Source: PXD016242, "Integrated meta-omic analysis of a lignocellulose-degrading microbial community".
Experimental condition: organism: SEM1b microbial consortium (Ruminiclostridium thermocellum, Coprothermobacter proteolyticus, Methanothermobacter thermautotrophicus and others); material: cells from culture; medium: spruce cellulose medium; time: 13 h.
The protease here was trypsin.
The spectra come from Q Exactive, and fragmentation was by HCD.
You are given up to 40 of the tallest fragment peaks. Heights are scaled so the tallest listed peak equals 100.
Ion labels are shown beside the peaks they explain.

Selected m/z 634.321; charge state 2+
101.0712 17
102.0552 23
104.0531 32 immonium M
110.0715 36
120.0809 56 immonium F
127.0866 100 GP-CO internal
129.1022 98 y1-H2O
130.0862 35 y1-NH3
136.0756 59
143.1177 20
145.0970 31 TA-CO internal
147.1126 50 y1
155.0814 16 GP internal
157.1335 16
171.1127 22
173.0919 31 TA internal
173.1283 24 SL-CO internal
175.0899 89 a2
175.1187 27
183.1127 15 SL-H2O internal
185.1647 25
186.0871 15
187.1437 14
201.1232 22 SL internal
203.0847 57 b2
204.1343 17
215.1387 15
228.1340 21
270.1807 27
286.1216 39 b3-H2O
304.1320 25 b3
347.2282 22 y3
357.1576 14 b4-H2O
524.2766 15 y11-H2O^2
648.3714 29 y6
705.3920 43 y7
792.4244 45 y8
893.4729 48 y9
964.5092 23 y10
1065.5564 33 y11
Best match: AMTATSGPGFSLK - confident
Monoisotopic mass: 1266.6278 Da
Stretches of unproven order: A1-M2, P8-F10, S11-L12